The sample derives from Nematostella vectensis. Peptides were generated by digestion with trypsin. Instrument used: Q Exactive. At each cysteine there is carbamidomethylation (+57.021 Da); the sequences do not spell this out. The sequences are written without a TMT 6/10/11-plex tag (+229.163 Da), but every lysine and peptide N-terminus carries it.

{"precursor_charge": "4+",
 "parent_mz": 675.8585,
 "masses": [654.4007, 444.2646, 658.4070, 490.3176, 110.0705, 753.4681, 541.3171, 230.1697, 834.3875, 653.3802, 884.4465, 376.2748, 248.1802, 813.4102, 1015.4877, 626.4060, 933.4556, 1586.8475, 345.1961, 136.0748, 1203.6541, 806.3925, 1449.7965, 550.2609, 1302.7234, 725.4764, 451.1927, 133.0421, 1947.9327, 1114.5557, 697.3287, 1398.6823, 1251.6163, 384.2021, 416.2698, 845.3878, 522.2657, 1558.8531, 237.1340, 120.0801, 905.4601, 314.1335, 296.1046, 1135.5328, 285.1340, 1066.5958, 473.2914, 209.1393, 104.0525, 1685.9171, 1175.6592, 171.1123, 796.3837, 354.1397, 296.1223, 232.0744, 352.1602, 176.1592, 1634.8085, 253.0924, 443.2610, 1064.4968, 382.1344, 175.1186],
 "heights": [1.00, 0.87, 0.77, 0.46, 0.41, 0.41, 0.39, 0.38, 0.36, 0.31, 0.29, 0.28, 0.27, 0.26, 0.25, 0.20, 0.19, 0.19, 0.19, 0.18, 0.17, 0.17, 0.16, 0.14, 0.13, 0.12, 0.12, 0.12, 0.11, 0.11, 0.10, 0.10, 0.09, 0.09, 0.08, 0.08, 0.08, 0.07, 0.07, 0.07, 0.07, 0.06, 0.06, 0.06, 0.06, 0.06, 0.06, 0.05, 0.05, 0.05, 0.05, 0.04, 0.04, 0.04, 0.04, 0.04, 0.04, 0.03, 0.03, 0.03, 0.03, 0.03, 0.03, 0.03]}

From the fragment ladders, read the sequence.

Precursor m/z 675.8585, charge 4+, neutral mass 2699.405 Da.

y-ion series, C-terminus onward, starting at 19.018 (water plus a proton):
y1 376.2748: +357.2570 = K(+229.16)
y2 490.3176: +114.0428 = N
y3 653.3802: +163.0626 = Y
y4 813.4102: +160.0300 = C(+57.02)
y5 884.4465: +71.0363 = A
y6 1015.4877: +131.0412 = M
y7 1114.5557: +99.0680 = V
y8 1251.6163: +137.0606 = H
y9 1398.6823: +147.0660 = F
y11 1634.8085: +236.1262 = maybe H + V; order not shown
y? 1947.9327: +313.1242 = residues left unassigned
From the last y ion to the intact peptide (MH+): 752.48 = residues left unassigned

Reading from the N-terminal end, the b series starts at a proton (1.007):
b1 345.1961: +344.1888 = D with the terminal +229.16
b2 444.2646: +99.0685 = V
b3 541.3171: +97.0525 = P
b4 654.4007: +113.0836 = L/I
b5 753.4681: +99.0674 = V
b? 1066.5958: +313.1277 = residues left unassigned
b? 1203.6541: +137.0583 = H
b? 1302.7234: +99.0693 = V
b? 1449.7965: +147.0731 = F
b? 1586.8475: +137.0510 = H
b? 1685.9171: +99.0696 = V

Putting the steps together: DVPLV<313.1277>HVFHVMACYNK. This is not a full sequence. Mass does not tell L from I, so L stands for either.

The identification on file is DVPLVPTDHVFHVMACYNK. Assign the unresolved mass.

PTD accounts for the 313.1277 gap (calc. 313.127).
The whole peptide comes to 2699.397 Da, against 2699.405 measured.

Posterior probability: 0.99
Peak labels:
- 104.0525: M immonium
- 110.0705: H immonium
- 120.0801: F immonium
- 133.0421: C(cam) immonium
- 136.0748: Y immonium
- 209.1393: int(HV-28)
- 230.1697: whole tag
- 232.0744: int(AC)
- 237.1340: int(HV)
- 253.0924: int(DH)
- 285.1340: int(FH)
- 296.1223: int(PTD-18)
- 314.1335: int(PTD)
- 345.1961: b1
- 352.1602: int(DHV)
- 354.1397: int(TDH)
- 376.2748: y1
- 384.2021: int(HVF)
- 416.2698: a2
- 444.2646: b2
- 451.1927: int(PTDH)
- 473.2914: y2-17
- 490.3176: y2
- 541.3171: b3
- 550.2609: int(PTDHV)
- 626.4060: a4
- 653.3802: y3
- 654.4007: b4
- 697.3287: int(PTDHVF)
- 725.4764: a5
- 753.4681: b5
- 796.3837: y4-17
- 813.4102: y4
- 884.4465: y5
- 1015.4877: y6
- 1066.5958: b8
- 1114.5557: y7
- 1175.6592: a9
- 1203.6541: b9
- 1251.6163: y8
- 1302.7234: b10
- 1398.6823: y9
- 1449.7965: b11
- 1558.8531: a12
- 1586.8475: b12
- 1634.8085: y11
- 1685.9171: b13
- 1947.9327: y14